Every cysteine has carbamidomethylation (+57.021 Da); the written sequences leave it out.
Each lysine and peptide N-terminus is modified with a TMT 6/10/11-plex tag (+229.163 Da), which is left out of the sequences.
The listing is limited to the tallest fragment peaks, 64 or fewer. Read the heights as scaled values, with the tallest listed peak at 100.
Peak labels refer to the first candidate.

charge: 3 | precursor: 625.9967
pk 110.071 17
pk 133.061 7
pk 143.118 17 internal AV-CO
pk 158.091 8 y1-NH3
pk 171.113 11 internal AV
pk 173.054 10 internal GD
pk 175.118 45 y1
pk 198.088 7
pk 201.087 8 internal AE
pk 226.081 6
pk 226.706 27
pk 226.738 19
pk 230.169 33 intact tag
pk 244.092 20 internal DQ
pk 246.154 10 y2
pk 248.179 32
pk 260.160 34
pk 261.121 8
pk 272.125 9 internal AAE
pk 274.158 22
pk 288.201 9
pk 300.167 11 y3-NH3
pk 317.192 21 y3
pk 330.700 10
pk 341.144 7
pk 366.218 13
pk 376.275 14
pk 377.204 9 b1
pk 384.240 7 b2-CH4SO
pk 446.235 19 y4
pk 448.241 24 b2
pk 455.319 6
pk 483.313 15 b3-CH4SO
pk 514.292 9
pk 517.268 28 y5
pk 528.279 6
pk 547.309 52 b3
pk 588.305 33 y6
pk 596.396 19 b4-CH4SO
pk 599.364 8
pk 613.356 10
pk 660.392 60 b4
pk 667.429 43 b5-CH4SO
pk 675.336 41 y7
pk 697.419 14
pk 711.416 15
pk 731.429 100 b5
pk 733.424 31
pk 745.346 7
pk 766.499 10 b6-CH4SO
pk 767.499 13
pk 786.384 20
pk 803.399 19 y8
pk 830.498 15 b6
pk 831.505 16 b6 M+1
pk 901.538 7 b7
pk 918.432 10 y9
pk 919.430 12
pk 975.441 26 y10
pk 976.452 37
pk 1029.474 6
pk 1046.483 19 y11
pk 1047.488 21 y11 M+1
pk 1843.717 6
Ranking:
1. M(+15.99)AVLAVAGDQSAAEAAR (99%)
Mods: oxidation on M1; Formula: C75[13C]4H135N22[15N]O27S; Calculated monoisotopic mass: 1874.9723 Da; Mass error: -2.1 ppm; Share of listed intensity explained: 65%; Bond coverage: 16 of 16; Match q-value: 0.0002; Measured neutral mass: 1874.968 Da

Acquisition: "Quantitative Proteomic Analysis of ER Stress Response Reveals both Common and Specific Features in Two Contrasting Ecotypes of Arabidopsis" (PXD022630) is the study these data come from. In terms of species, the sample is from Arabidopsis thaliana. Recorded for this sample: material: whole seedlings. Proteins were subjected to digestion with trypsin. Instrument: Q Exactive; fragmentation: HCD.